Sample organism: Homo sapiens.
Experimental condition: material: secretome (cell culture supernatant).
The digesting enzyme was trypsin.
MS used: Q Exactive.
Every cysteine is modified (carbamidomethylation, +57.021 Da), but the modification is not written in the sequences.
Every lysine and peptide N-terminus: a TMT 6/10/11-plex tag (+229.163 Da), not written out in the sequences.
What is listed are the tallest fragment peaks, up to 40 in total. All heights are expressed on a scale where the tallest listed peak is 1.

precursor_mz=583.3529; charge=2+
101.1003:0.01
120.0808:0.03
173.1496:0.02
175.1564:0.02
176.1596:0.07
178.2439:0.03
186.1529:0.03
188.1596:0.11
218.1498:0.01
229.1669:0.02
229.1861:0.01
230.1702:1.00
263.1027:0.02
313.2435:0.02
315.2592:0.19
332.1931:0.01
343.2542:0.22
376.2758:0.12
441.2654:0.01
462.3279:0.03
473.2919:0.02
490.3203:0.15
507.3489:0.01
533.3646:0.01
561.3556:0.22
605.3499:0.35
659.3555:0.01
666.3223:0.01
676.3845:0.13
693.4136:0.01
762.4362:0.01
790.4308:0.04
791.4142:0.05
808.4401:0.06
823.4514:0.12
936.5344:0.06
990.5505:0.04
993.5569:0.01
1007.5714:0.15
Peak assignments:
Imm-F 120.08
intact tag 230.17
int FD 263.10
a1 315.26
b1 343.25
y1 376.28
y3-NH3 473.29
y3 490.32
a3 533.36
b3 561.36
y4 605.35
b4 676.38
a6 762.44
b6 790.43
y6 823.45
Interpretation: LAFDGGK
Match confidence: 35%
Other possibilities: another sequence or form 65%
Measured neutral mass: 1164.691 Da